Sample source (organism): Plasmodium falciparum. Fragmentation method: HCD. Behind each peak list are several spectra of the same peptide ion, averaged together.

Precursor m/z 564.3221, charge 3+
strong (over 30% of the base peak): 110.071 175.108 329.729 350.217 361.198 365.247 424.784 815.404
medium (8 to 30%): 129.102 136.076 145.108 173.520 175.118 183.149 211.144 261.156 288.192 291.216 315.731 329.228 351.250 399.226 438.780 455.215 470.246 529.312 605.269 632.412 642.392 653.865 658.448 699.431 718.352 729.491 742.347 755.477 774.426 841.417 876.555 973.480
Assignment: (+144.10)-K(+144.10)LQAFPLEDWR
Certainty: 99%
Alternative assignments: none
PTMs: an iTRAQ 4-plex tag on the N-terminus and an iTRAQ 4-plex tag on K1
Elemental formula: C74[13C]6H123N19[15N]2O19
Calculated mass: 1689.9446 Da
Cleavages seen: 7 of 10
Order not fixed by the main ion series: K1-Q3, E8-D9
Fragment matches: y2 (361.198), y6 (815.404), b3^2 (329.729), b4^2 (365.247), int. PL-CO (183.149), b5^2 (438.780), y1 (175.118), b3 (658.448), b4 (729.491), int. PL (211.144), tag ion (145.108), y5 (718.352), int. PLED (455.215), b5 (876.555), y4 (605.269)